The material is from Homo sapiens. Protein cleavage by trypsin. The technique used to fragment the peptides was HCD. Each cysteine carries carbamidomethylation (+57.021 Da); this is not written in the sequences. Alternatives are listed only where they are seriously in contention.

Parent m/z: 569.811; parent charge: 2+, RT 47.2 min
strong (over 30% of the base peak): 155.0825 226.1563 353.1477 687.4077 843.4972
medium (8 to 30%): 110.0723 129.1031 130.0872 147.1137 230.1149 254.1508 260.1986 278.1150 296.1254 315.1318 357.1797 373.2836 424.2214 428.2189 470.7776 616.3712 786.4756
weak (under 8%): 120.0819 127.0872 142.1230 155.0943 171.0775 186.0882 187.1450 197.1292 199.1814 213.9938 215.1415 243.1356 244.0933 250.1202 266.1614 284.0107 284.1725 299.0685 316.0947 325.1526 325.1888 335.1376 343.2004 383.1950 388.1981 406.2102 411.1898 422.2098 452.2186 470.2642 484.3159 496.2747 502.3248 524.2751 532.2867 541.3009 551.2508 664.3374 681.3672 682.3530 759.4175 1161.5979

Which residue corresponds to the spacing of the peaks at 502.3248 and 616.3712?
The step is 114.0464; asparagine (N) has residue mass 114.0429 and matches it.

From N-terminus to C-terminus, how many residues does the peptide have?
Its length is 11 residues.

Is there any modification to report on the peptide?
Yes, the peptide has cyclisation to pyroglutamate on the N-terminus.

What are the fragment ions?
[(147.1137, "y1"), (260.1986, "y2"), (373.2836, "y3"), (502.3248, "y4"), (616.3712, "y5"), (687.4077, "y6"), (786.4756, "y7"), (843.4972, "y8"), (470.7776, "y9²⁺"), (296.1254, "b3"), (353.1477, "b4"), (452.2186, "b5"), (129.1031, "y1-H2O"), (130.0872, "y1-NH3"), (484.3159, "y4-H2O"), (278.1150, "b3-H2O"), (335.1376, "b4-H2O"), (171.0775, "a2"), (325.1526, "a4"), (424.2214, "a5"), (127.0872, "int PG-CO"), (155.0825, "int PG"), (186.0882, "int AN"), (215.1415, "int EL-CO"), (243.1356, "int EL"), (244.0933, "int NE"), (254.1508, "int PGV"), (315.1318, "int ANE"), (325.1888, "int PGVA"), (357.1797, "int NEL"), (428.2189, "int ANEL"), (470.2642, "int NELL")]

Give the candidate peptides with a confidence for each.
[Gln->pyro-Glu]-QSPGVANELLK
How sure: confident, 99%

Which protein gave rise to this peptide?
NBAS subunit of NRZ tethering complex (NBAS, A2RRP1), residues 945 to 955.

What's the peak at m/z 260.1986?
The peak at m/z 260.1986 belongs to y2, i.e. the last 2 residues (LK), charge 1+.